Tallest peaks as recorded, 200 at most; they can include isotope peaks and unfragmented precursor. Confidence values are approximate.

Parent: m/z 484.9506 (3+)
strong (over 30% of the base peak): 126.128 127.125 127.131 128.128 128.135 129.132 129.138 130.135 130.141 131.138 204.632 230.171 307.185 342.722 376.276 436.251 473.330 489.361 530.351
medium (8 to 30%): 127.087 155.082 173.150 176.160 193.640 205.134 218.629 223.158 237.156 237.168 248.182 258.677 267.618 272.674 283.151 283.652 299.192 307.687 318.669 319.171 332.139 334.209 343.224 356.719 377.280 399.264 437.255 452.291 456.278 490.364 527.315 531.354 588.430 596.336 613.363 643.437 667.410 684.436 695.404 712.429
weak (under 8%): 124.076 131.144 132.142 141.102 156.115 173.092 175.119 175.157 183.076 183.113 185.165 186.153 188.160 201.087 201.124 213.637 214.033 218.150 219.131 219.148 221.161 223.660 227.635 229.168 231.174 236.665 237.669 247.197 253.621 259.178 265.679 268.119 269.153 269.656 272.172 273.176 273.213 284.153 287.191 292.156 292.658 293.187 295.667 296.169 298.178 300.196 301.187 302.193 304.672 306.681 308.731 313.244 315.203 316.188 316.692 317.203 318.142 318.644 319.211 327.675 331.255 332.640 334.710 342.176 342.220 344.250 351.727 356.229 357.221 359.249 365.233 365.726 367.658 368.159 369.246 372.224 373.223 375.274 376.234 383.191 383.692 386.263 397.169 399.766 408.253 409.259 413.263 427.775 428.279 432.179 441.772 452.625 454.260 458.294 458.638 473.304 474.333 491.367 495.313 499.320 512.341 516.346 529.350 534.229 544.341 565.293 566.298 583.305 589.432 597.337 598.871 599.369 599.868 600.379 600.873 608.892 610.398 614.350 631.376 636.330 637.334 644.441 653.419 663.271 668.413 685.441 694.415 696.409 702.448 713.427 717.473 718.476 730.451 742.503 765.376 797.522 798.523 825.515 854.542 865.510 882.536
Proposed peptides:
1) [TMT6plex]-RSAS[Phospho]VLGPK[TMT6plex]: 99%
Molecular formula: C55[13C]8H112N15[15N]2O19P
Monoisotopic mass: 1451.8267 Da
Mass error: +2.2 ppm
Intensity explained: 56%
Backbone bonds with an ion: 8 of 8
Assignments:
376.276: y1+
473.330: y2+
237.168: y2++
530.351: y3+
265.679: y3++
643.437: y4+
742.503: y5+
193.640: b1++
473.304: b2+
237.156: b2++
544.341: b3+
272.674: b3++
359.249: y1-NH3+
512.341: y3-H2O+
456.278: b2-NH3+
527.315: b3-NH3+
613.363: b4-H3PO4+
307.185: b4-H3PO4++
712.429: b5-H3PO4+
356.719: b5-H3PO4++
825.515: b6-H3PO4+
413.263: b6-H3PO4++
882.536: b7-H3PO4+
441.772: b7-H3PO4++
516.346: a3+
452.291: precursor-H3PO4+++
230.171: tag ion
126.128: tag reporter
127.125: tag reporter
127.131: tag reporter
128.128: tag reporter
128.135: tag reporter
129.132: tag reporter
129.138: tag reporter
130.135: tag reporter
130.141: tag reporter
131.138: tag reporter
131.144: tag reporter
132.142: tag reporter isotope
231.174: tag ion isotope
237.669: y2++ isotope
273.176: b3++ isotope
307.687: b4-H3PO4++ isotope
357.221: b5-H3PO4++ isotope
377.280: y1+ isotope
452.625: precursor-H3PO4+++ isotope
474.333: y2+ isotope
531.354: y3+ isotope
644.441: y4+ isotope
713.427: b5-H3PO4+ isotope

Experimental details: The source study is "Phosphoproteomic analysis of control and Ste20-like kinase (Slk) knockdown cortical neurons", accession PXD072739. Species of origin: Mus musculus. The study asks which phosphorylation sites in mouse cortical neurons depend on the kinase SLK. Cultured neurons were transduced with control or shRNA against Slk lentivirus (5 replicates each), TMT10plex-labelled, combined, phospho-enriched and fractionated, so each run holds all conditions mixed. The sample: material: cultured cortical neurons; time: 14-15 days in vitro; medium: Basal Medium Eagle with B-27, FBS, glucose, L-glutamine; extract: phosphopeptide enrichment; mixed conditions: control vector (channels 126-128C) and Slk knockdown shRNA (channels 129N-131). The proteins underwent trypsin digestion. Peptides were fragmented with HCD and the spectra were recorded on Q Exactive.